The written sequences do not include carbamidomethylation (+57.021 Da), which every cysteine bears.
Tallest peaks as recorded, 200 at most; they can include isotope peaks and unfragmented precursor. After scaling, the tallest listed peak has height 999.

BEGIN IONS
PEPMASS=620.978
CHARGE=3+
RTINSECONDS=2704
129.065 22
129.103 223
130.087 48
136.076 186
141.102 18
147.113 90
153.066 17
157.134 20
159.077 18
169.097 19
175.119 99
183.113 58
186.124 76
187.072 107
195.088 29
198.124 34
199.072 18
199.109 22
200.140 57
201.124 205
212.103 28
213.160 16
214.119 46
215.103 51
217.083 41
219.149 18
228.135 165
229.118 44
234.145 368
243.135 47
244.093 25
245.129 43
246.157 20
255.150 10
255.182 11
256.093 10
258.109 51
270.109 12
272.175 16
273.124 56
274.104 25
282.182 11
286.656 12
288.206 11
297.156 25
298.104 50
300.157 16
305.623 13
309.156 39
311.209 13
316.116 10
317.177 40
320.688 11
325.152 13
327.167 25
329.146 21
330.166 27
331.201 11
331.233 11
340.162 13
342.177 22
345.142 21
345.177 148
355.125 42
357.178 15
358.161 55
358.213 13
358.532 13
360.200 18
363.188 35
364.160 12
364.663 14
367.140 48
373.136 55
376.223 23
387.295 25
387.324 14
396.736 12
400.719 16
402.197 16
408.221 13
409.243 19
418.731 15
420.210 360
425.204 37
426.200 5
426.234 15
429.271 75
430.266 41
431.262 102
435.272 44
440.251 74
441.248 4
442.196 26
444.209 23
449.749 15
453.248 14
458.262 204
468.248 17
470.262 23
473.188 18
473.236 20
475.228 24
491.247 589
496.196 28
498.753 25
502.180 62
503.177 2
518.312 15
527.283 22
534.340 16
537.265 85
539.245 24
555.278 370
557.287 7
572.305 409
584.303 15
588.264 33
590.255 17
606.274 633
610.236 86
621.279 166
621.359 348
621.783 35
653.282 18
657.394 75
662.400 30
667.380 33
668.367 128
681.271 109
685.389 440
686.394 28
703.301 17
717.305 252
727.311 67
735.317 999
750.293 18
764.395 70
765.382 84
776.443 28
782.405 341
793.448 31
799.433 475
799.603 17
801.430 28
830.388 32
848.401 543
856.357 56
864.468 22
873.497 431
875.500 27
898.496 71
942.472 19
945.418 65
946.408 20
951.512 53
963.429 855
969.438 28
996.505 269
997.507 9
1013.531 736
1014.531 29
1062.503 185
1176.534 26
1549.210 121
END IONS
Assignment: KSEINLNVDIEDAGESK [near certain, 99%]
PTMs: none | Bond coverage: 14 of 16 | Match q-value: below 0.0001 | From protein: Uncharacterized protein (FUT82_10830, A0A0B7GVH1) | Residues the ladder does not order: K1-E3
Explained peaks:
147.113	y1
234.145	y2
363.188	y3
420.210	y4
491.247	y5
606.274	y6
735.317	y7
848.401	y8
963.429	y9
1062.503	y10
1176.534	y11
345.177	b3
458.262	b4
572.305	b5
286.656	b5++
685.389	b6
799.433	b7
898.496	b8
449.749	b8++
1013.531	b9
129.103	y1-H2O
130.087	y1-NH3
402.197	y4-H2O
473.236	y5-H2O
588.264	y6-H2O
717.305	y7-H2O
830.388	y8-H2O
945.418	y9-H2O
946.408	y9-NH3
198.124	b2-H2O
199.109	b2-NH3
327.167	b3-H2O
440.251	b4-H2O
555.278	b5-NH3
667.380	b6-H2O
668.367	b6-NH3
782.405	b7-NH3
996.505	b9-NH3
498.753	b9-NH3++
430.266	a4
657.394	a6
129.065	int AG
159.077	int DA-CO
186.124	int NV-CO
187.072	int DA
199.072	int SE-H2O
200.140	int IN-CO
201.124	int DI-CO
214.119	int NV
215.103	int VD
217.083	int SE
228.135	int IN
229.118	int DI
243.135	int EI
244.093	int DAG
256.093	int GES-H2O
258.109	int AGE
274.104	int GES
298.104	int EDA-H2O
316.116	int EDA
329.146	int NVD
330.166	int SEI
342.177	int NLN
345.142	int AGES
357.178	int EIN
358.161	int DIE
373.136	int EDAG
441.248	int NLNV
444.209	int SEIN
470.262	int EINL
473.188	int DIED
686.394	b6 13C
997.507	b9-NH3 13C
1014.531	b9 13C

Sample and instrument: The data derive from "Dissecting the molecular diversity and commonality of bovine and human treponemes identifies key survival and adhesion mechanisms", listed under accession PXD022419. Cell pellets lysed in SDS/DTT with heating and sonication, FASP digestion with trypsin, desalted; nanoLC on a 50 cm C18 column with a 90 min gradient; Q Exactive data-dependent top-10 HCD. The sample: organism: Treponema phagedenis; material: cell pellet. Digestion enzyme: trypsin. Instrument for these spectra: Q Exactive.